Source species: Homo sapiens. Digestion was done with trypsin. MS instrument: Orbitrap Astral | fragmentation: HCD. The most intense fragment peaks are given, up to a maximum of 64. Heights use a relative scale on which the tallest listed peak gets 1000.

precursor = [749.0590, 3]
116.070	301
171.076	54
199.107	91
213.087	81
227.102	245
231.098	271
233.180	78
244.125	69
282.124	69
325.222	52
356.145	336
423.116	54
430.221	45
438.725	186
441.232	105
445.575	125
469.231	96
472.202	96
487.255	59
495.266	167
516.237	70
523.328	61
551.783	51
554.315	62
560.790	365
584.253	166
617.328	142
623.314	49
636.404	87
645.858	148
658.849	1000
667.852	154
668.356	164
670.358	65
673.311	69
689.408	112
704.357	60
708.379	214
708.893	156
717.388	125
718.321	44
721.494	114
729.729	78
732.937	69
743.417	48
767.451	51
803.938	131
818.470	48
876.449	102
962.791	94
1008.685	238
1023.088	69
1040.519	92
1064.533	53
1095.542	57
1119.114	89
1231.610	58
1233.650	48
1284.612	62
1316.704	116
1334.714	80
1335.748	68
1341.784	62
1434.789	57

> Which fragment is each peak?
y1 at 116.070, internal PE-CO at 199.107, y2-H2O at 213.087, internal PE at 227.102, y2 at 231.098, internal PEE at 356.145, b5++ at 438.725, internal NEDI at 472.202, b6++ at 495.266, b7-H2O++ at 551.783, b7++ at 560.790, y5-H2O at 584.253, b8++ at 617.328, b9-H2O++ at 658.849, b9++ at 667.852, b9++ isotope at 668.356, b10-H2O++ at 708.379, b10++ at 717.388, b4-H2O at 743.417, b5 at 876.449, b8 at 1233.650, b9-H2O at 1316.704, b9 at 1334.714

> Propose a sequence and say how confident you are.
* [TMTpro]-RGNEDIMITVIPEEIDP (99%)

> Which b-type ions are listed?
b5, b6, b7, b8, b9 and b10.

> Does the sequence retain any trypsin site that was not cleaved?
1 in total, after R1.